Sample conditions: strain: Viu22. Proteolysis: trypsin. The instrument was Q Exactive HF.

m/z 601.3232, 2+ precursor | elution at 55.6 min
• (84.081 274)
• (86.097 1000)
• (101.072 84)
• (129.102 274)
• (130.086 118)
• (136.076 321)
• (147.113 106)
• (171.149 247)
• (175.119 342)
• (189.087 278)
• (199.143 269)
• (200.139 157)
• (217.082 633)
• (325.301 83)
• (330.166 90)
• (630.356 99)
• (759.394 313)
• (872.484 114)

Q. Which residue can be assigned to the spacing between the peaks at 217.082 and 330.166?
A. The gap amounts to 113.084; the matching residue is leucine or isoleucine (L/I) at residue mass 113.084.

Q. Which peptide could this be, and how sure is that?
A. SELLEEQVVR 99%

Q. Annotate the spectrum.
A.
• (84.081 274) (none)
• (86.097 1000) (Imm-L/I)
• (101.072 84) (Imm-Q)
• (129.102 274) (none)
• (130.086 118) (none)
• (136.076 321) (none)
• (147.113 106) (none)
• (171.149 247) (internal VV-28)
• (175.119 342) (y1)
• (189.087 278) (a2)
• (199.143 269) (internal VV)
• (200.139 157) (none)
• (217.082 633) (b2)
• (325.301 83) (none)
• (330.166 90) (b3)
• (630.356 99) (y5)
• (759.394 313) (y6)
• (872.484 114) (y7)